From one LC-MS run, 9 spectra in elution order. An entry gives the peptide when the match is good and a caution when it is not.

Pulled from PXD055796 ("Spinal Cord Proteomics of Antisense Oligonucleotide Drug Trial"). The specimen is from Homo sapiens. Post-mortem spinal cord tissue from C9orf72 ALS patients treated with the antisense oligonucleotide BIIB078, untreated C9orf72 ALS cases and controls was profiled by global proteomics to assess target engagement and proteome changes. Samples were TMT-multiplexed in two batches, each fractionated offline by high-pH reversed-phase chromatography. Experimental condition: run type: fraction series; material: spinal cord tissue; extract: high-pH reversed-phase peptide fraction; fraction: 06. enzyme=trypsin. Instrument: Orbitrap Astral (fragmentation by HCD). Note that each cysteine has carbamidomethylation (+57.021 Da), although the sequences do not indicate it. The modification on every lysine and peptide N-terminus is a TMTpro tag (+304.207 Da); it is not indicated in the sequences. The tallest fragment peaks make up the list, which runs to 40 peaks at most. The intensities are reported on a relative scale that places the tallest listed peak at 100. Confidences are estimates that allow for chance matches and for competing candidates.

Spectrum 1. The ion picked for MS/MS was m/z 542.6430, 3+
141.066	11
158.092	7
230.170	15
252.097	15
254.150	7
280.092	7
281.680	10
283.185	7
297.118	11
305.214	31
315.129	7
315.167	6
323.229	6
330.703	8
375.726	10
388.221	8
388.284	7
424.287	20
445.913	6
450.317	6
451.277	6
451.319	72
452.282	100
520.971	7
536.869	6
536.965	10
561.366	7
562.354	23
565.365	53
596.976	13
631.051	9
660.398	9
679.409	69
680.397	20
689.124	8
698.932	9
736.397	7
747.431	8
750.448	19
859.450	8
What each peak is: y1+ at 451.319; y4+ at 747.431; b1+ at 452.282; b2+ at 565.365; b3+ at 679.409; b4+ at 750.448; y2-H2O+ at 561.366; y2-NH3+ at 562.354; y2-NH3++ at 281.680; y5-NH3+ at 859.450; a1+ at 424.287; precursor-NH3+++ at 536.965; internal N[-17.0265]AQ at 297.118; internal NAE at 315.129; tag ion at 305.214
Sequence: FLNAEN[-17.0265]AQK (confidence 0.60); FLNAENAQ[-17.0265]K (confidence 0.15); none of these (confidence 0.25)
The doubt is over which residue is modified.

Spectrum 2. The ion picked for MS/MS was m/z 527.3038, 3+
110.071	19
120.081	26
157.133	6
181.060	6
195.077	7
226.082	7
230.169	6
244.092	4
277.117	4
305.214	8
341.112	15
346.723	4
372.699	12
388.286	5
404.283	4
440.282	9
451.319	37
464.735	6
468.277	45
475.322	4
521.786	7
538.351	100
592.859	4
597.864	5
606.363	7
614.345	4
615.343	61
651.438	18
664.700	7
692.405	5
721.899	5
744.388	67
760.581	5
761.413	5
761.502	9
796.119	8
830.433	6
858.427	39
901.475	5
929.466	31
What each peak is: y1+ at 451.319; y2+ at 538.351; y3+ at 651.438; b1+ at 468.277; b2+ at 615.343; b3+ at 744.388; b4+ at 858.427; b5+ at 929.466; a1+ at 440.282; a4+ at 830.433; a5+ at 901.475; internal EN-H2O at 226.082; internal EN at 244.092; internal FE at 277.117; imm(F) at 120.081; tag ion at 305.214
Sequence: YFENALSK (confidence 0.99)
Explained intensity: 74%; Backbone bonds with an ion: 7 of 7

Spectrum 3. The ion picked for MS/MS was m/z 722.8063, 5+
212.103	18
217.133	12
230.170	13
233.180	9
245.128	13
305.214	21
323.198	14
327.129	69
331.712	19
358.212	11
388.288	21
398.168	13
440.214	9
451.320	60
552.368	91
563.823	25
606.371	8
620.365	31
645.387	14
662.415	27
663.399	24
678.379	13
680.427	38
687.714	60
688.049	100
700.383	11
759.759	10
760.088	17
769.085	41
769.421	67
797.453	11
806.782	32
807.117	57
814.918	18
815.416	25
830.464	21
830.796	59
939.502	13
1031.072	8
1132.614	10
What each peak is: y1+ at 451.320; y2+ at 552.368; y3+ at 680.427; b4++ at 563.823; b5++ at 620.365; b6++ at 700.383; b9++ at 814.918; b10++ at 1031.072; b10+++ at 687.714; b12+++ at 769.085; b13+++ at 806.782; b14+++ at 830.464; y3-H2O+ at 662.415; y3-NH3+ at 663.399; y3-H2O++ at 331.712; internal PN at 212.103; internal PF-CO at 217.133; internal PF at 245.128; internal PND at 327.129; internal PFL at 358.212; internal APND at 398.168; internal PNDL at 440.214; internal DKP at 645.387; tag ion at 305.214; b10+++ isotope at 688.049; b12+++ isotope at 769.421; b13+++ isotope at 807.117; b9++ isotope at 815.416; b14+++ isotope at 830.796
Sequence: KMEEICGGDKPFLAPNDLQTK selected as M+2 (confidence 0.99)
Explained intensity: 88%; Backbone bonds with an ion: 11 of 20

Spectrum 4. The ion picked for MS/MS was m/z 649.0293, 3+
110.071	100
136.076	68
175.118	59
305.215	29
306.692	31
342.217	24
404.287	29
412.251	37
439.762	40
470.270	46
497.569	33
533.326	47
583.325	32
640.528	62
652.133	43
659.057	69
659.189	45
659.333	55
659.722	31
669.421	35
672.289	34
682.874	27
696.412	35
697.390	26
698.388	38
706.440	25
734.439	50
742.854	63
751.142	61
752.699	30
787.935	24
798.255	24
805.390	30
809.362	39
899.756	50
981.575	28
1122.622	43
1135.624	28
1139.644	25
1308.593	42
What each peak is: y3+ at 669.421; y5++ at 412.251; b5+ at 734.439; a5+ at 706.440; tag ion at 305.215
Sequence: TLSGACLDPGAFK (confidence 0.35); VQIIQTSTNTSHRR (confidence 0.05); none of these (confidence 0.60)
The evidence is split between these peptides.

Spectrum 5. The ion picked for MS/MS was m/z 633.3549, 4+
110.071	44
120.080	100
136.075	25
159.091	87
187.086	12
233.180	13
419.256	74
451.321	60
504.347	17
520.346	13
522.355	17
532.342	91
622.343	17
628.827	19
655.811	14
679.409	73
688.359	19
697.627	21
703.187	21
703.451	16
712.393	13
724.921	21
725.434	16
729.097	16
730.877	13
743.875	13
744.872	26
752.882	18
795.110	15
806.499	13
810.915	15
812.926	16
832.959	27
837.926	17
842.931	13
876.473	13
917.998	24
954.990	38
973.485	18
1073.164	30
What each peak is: y1+ at 451.321; y2+ at 522.355; y10++ at 724.921; y12++ at 832.959; b1+ at 419.256; b2+ at 532.342; b3+ at 679.409; b13++ at 954.990; a2+ at 504.347; imm(F) at 120.080; imm(W) at 159.091
Sequence: NIFWTDSNLDRIEVAK selected as M+1 (confidence 0.99)
Explained intensity: 54%; Backbone bonds with an ion: 8 of 15

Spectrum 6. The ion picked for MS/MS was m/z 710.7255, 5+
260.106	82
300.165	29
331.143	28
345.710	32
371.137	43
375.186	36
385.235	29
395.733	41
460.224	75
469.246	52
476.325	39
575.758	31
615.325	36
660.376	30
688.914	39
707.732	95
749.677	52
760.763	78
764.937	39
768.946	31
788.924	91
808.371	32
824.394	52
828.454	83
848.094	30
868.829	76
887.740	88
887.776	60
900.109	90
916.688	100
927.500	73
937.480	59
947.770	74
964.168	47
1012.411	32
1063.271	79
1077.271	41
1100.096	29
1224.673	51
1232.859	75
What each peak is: y10++ at 460.224; b4+ at 824.394; b5+ at 937.480
Sequence: MQEMIARMQ[+0.9840]AQMQMQMQGGDGDGGALGHHV selected as M+1 (confidence 0.10); MQEMIARMQAQMQMQMQ[+0.9840]GGDGDGGALGHHV selected as M+1 (confidence 0.10); MQEMIARMQAQ[+0.9840]MQMQMQGGDGDGGALGHHV selected as M+1 (confidence 0.10); MQEMIARMQAQMQ[+0.9840]MQMQGGDGDGGALGHHV selected as M+1 (confidence 0.10); none of these (confidence 0.60)

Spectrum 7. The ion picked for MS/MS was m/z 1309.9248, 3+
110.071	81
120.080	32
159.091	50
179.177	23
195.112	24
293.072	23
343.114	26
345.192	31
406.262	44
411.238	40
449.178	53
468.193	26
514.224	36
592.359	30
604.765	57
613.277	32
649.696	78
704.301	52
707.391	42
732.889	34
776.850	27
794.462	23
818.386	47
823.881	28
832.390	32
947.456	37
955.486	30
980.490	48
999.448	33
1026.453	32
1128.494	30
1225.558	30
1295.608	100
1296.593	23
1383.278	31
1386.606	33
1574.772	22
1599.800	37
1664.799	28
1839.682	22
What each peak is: y10+ at 1128.494; y11+ at 1225.558; y11++ at 613.277; y15++ at 832.390; b1+ at 406.262; b3+ at 592.359; b4+ at 707.391; b9+ at 1386.606; y11-NH3++ at 604.765; y15-NH3++ at 823.881; internal DFW at 449.178; imm(H) at 110.071; imm(F) at 120.080; imm(W) at 159.091
Sequence: TVSDCCPDFWDFCLGVPPPFPPIQGCM[+15.9949]HGGR selected as M+1 (confidence 0.55); none of these (confidence 0.45)

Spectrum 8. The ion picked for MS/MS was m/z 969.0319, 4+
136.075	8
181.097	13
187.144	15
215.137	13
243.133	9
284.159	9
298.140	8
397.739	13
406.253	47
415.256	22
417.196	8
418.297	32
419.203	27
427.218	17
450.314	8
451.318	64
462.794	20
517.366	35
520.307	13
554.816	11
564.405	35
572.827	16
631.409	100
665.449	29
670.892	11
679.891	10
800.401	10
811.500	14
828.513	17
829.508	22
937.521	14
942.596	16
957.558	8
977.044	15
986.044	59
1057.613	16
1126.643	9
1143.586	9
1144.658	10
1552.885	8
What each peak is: y1+ at 451.318; y2+ at 564.405; y3+ at 665.449; y4+ at 828.513; y5+ at 957.558; y11+ at 1552.885; y14++ at 937.521; y15++ at 986.044; b1+ at 418.297; b2+ at 517.366; b3+ at 631.409; b5+ at 829.508; b6+ at 942.596; b7+ at 1057.613; b8+ at 1144.658; y15-H2O++ at 977.044; b5-H2O+ at 811.500; b8-H2O+ at 1126.643; internal TL-CO at 187.144; internal TL at 215.137; internal LE at 243.133; internal SLTL at 415.256; internal TLDS at 417.196; internal PPSH at 419.203; internal PTLD at 427.218; imm(Y) at 136.075
Sequence: IVNPTLDSLTLEWDPPSHPNGILTEYTLK selected as M+1 (confidence 0.99)
Explained intensity: 76%; Backbone bonds with an ion: 15 of 28

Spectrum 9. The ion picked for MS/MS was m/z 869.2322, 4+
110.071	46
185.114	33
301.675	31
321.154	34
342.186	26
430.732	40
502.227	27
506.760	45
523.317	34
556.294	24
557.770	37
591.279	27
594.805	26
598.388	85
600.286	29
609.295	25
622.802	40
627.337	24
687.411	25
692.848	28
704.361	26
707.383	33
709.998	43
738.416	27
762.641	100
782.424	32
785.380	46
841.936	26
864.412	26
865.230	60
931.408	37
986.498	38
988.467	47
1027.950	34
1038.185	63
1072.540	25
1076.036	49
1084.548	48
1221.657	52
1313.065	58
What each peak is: y2+ at 598.388; b8-NH3++ at 600.286; b17-NH3++ at 1084.548; imm(H) at 110.071
Sequence: AEPFENHSALEIAEQLTLLDHLVFK selected as M+1 (confidence 0.40); AEPFEN[+0.9840]HSALEIAEQLTLLDHLVFK (confidence 0.10); none of these (confidence 0.50)
The 1 Da shift has two readings: isotope or deamidation.